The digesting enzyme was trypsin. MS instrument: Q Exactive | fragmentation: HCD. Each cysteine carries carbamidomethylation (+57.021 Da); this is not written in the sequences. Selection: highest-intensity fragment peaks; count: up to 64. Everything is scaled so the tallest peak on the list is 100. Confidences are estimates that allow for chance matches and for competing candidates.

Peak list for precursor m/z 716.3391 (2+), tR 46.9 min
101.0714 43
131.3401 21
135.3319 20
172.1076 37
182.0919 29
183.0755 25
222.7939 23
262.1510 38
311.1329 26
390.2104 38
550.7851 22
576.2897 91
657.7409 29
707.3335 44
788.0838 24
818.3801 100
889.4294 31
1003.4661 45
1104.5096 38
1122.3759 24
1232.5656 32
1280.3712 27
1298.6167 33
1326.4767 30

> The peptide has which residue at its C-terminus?
Arginine, R.

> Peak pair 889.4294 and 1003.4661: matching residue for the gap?
For a gap of 114.0367, the match is asparagine (N), with residue mass 114.0429.

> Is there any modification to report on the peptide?
No, none to report.

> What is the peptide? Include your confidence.
QAQTNANQWQSR 0.99

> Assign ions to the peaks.
y6 818.3801, y4 576.2897, y8 1003.4661, precursor-H2O(2+) 707.3335, a1 101.0714, y2 262.1510, y3 390.2104, y9 1104.5096, a2 172.1076, y10 1232.5656, y7 889.4294, b2-H2O 182.0919, b3-NH3 311.1329, b2-NH3 183.0755

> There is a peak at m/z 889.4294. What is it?
The peak at m/z 889.4294 belongs to y7, i.e. the last 7 residues (ANQWQSR), charge 1+.

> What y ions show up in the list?
y2, y3, y4, y6, y7, y8, y9 and y10.

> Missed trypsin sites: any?
No, none.